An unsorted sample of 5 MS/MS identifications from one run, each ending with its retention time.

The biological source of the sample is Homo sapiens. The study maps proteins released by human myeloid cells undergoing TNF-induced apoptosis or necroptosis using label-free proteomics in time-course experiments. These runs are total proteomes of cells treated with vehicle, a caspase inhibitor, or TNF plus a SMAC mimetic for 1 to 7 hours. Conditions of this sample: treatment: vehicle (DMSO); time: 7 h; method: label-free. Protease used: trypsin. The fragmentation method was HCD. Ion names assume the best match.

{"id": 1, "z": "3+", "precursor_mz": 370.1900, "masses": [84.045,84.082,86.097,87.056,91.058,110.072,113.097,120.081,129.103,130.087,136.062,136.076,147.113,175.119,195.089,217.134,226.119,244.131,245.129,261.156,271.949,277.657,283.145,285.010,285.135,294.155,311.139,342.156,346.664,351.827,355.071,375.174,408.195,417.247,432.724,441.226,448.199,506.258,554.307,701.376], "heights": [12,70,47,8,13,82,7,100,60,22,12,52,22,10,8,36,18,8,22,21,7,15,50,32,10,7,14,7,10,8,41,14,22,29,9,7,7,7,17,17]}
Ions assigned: {"y1+": 147.11, "y2+": 261.16, "y4+": 417.25, "y5+": 554.31, "y5++": 277.66, "y6+": 701.38, "y7++": 432.72, "y8++": 506.26, "b2+": 245.13, "b3+": 408.20, "b5++": 346.66, "b6++": 375.17, "y1-H2O+": 129.10, "y1-NH3+": 130.09, "y2-NH3+": 244.13, "a2+": 217.13, "internal HG": 195.09, "internal FY-CO": 283.15, "internal FH": 285.14, "internal HGV": 294.16, "internal FY": 311.14, "internal FHG": 342.16, "internal FHGV": 441.23, "internal YFH": 448.20, "immonium K-NH3": 84.08, "immonium N": 87.06, "immonium H": 110.07, "immonium F": 120.08, "immonium Y": 136.08}
Peptide call: PFYFHGVNK 0.99
Retention time: 40.7 min

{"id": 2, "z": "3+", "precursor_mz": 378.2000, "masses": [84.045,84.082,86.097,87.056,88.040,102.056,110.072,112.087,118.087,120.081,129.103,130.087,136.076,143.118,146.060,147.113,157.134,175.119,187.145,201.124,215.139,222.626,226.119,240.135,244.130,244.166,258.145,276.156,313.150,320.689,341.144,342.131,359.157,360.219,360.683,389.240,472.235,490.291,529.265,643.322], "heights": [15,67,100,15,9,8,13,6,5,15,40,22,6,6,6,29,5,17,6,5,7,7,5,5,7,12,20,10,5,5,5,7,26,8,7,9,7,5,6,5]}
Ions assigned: {"y1+": 147.11, "y2+": 276.16, "y3+": 389.24, "y4+": 490.29, "b2+": 244.13, "b3+": 359.16, "b5+": 529.27, "y1-H2O+": 129.10, "y1-NH3+": 130.09, "y2-H2O+": 258.15, "b2-H2O+": 226.12, "b3-H2O+": 341.14, "b3-NH3+": 342.13, "b6-H2O++": 313.15, "internal TL-CO": 187.15, "internal TL": 215.14, "immonium E-H2O": 84.05, "immonium K-NH3": 84.08, "immonium L/I": 86.10, "immonium N": 87.06, "immonium D": 88.04, "immonium E": 102.06}
Peptide call: KDDLGNTLEK 0.99
Retention time: 21.6 min

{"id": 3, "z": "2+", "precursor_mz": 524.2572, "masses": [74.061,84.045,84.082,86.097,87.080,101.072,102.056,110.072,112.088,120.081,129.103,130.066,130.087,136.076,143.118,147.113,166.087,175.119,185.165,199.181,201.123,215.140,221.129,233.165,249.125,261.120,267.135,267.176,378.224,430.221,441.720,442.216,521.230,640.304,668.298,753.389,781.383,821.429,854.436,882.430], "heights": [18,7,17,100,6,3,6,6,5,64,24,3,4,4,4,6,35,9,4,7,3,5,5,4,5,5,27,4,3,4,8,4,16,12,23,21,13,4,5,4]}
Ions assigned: {"y1+": 166.09, "y2+": 267.14, "b4+": 521.23, "b4++": 261.12, "b5+": 668.30, "b6+": 781.38, "b7+": 882.43, "b7++": 441.72, "y2-H2O+": 249.13, "a5+": 640.30, "a6+": 753.39, "a7+": 854.44, "internal IT": 215.14, "immonium T": 74.06, "immonium L/I": 86.10, "immonium R-NH3": 112.09, "immonium F": 120.08}
Peptide call: RGFC[Carbamidomethyl]FITF 0.95
Retention time: 88.4 min

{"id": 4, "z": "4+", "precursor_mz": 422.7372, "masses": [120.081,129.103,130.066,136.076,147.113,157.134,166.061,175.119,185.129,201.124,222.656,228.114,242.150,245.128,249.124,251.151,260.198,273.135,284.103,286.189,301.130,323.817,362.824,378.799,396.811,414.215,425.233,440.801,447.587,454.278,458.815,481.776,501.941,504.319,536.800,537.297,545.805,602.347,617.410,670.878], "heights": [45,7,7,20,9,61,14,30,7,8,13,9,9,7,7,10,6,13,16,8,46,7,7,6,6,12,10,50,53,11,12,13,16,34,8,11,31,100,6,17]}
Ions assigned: {"y1+": 175.12, "y3++": 222.66, "y6++": 425.23, "y7++": 481.78, "y8++": 545.81, "y9++": 602.35, "y10++": 670.88, "y10+++": 447.59, "y11+++": 501.94, "b2+": 185.13, "y8-H2O++": 536.80, "y8-NH3++": 537.30, "a2+": 157.13, "internal LQ": 242.15, "internal HL": 251.15, "internal YH-CO": 273.14, "internal YH": 301.13, "internal IYH": 414.22, "immonium F": 120.08, "immonium Y": 136.08}
Peptide call: AIYHLQLFEELRR 0.99
Retention time: 72.6 min

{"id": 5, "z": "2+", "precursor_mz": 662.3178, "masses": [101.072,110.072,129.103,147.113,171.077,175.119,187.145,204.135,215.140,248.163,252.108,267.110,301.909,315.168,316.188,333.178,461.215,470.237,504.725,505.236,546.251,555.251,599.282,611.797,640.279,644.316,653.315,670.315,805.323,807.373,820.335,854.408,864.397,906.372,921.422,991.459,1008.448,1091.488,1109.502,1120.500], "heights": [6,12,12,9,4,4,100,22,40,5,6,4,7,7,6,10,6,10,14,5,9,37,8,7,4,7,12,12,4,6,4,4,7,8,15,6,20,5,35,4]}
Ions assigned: {"y1+": 147.11, "y2+": 204.14, "y3+": 333.18, "y4+": 470.24, "y5+": 599.28, "y6+": 670.32, "y7+": 807.37, "y8+": 864.40, "y9+": 921.42, "y9++": 461.22, "y10+": 1008.45, "y10++": 504.73, "y11+": 1109.50, "y11++": 555.25, "y12++": 611.80, "b2+": 215.14, "b3+": 316.19, "b9+": 854.41, "b10+": 991.46, "b11+": 1120.50, "y1-H2O+": 129.10, "y3-H2O+": 315.17, "y11-H2O+": 1091.49, "y11-H2O++": 546.25, "a2+": 187.15, "precursor-H2O++": 653.32, "internal GGH": 252.11, "internal EH": 267.11, "immonium H": 110.07}
Peptide call: TLTSGGHAEHEGK 0.99
Retention time: 8.9 min